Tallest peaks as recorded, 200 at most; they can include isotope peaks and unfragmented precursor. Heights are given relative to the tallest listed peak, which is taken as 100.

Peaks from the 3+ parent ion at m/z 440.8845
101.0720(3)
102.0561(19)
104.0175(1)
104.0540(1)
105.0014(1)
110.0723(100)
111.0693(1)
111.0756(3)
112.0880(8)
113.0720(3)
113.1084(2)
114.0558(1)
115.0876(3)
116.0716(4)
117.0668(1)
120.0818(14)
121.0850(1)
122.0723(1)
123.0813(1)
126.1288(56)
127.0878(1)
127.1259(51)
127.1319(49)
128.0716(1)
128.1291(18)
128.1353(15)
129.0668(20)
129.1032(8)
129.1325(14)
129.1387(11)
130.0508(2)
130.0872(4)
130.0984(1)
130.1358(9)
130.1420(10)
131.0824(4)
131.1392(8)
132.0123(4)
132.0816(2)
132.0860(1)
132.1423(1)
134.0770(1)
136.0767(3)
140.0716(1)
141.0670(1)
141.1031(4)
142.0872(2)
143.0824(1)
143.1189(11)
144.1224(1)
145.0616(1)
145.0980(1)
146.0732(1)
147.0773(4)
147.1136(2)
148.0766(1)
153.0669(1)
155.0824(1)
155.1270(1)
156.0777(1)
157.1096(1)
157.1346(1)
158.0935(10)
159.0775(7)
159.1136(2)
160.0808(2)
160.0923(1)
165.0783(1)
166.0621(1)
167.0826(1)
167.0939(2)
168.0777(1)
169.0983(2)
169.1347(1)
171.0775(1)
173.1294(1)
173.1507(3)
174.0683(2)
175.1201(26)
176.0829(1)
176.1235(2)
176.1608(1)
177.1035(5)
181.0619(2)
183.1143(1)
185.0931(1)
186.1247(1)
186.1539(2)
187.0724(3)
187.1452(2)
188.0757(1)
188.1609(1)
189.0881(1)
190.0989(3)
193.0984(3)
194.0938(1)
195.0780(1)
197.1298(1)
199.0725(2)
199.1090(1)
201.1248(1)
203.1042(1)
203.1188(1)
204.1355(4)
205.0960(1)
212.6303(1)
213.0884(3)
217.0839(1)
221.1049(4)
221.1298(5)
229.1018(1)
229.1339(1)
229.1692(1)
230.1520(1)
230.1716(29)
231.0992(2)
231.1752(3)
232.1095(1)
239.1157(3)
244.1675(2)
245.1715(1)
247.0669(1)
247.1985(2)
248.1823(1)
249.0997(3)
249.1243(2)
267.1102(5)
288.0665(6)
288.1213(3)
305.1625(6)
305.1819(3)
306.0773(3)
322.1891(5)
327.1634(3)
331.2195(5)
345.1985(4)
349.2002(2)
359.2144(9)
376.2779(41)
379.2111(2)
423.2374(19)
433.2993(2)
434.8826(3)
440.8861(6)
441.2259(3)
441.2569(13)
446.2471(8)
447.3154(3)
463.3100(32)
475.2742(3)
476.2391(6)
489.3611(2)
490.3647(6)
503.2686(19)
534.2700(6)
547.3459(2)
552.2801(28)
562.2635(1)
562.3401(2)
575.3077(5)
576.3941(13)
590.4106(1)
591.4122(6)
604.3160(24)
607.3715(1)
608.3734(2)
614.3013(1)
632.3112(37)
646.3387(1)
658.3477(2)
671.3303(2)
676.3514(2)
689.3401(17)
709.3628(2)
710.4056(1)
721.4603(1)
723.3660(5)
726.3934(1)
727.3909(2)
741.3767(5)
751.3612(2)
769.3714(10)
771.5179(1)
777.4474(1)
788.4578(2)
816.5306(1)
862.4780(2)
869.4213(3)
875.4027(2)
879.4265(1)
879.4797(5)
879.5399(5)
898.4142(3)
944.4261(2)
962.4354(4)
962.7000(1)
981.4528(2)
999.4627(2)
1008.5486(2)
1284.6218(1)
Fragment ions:
102.0561: immonium E
110.0723: immonium H
111.0756: immonium H 13C
112.0880: immonium R-NH3
117.0668: int(SG-CO)
120.0818: immonium F
121.0850: immonium F 13C
126.1288: reporter ion
127.1259: reporter ion
127.1319: reporter ion
128.1291: reporter ion
128.1353: reporter ion
129.1325: reporter ion
129.1387: reporter ion
130.1358: reporter ion
130.1420: reporter ion
131.1392: reporter ion
145.0616: int(SG)
157.1096: y1-H2O
158.0935: y1-NH3
159.0775: int(GE-CO)
160.0808: int(GE-CO) 13C
175.1201: y1
176.1235: y1 13C
187.0724: int(GE)
188.0757: int(GE) 13C
203.1042: int(ET-CO)
203.1188: y3-H2O^2
213.0884: int(ET-H2O)
221.1298: int(TF-CO)
230.1716: intact tag
231.0992: int(ET)
231.1752: intact tag 13C
239.1157: int(EH-CO)
249.0997: int(EH-H2O)
249.1243: int(TF)
267.1102: int(EH)
305.1625: y2-NH3
322.1891: y2
331.2195: a1
359.2144: b1
423.2374: y3
434.8826: precursor-H2O^3
440.8861: precursor^3
446.2471: b2
475.2742: a3
503.2686: b3
534.2700: y4-H2O
552.2801: y4
604.3160: a4
614.3013: b4-H2O
632.3112: b4
671.3303: y5-H2O
689.3401: y5
741.3767: a5
751.3612: b5-H2O
769.3714: b5
875.4027: y7
898.4142: b6
944.4261: y8-H2O
962.4354: y8
981.4528: b7-H2O
999.4627: b7
Leading candidate: (tmt)-ESGEHETFR (near certain)
Modified residues: a TMT 6/10/11-plex tag on the N-terminus
Elemental formula: C53[13C]4H86N15[15N]O20
Calculated monoisotopic mass: 1319.6309 Da
Share of listed intensity explained: 65%
Bonds covered: 8 of 8
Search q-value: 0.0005
Source protein: Transcription termination/antitermination protein NusA (nusA, Q0K9B8)
Protein's organism: Cupriavidus necator
Order not shown by the fragments: none

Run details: organism=Cupriavidus necator H16. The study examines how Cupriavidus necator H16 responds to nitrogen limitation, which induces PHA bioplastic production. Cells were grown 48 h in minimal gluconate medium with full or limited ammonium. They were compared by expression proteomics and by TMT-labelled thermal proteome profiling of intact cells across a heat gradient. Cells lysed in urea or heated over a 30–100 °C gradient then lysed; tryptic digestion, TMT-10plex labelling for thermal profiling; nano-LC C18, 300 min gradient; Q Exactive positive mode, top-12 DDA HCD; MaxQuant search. Experimental condition: strain: H16; material: cells. Digest: trypsin. Recorded on Q Exactive. Charge deconvolution was applied to those fragments whose charge was readable.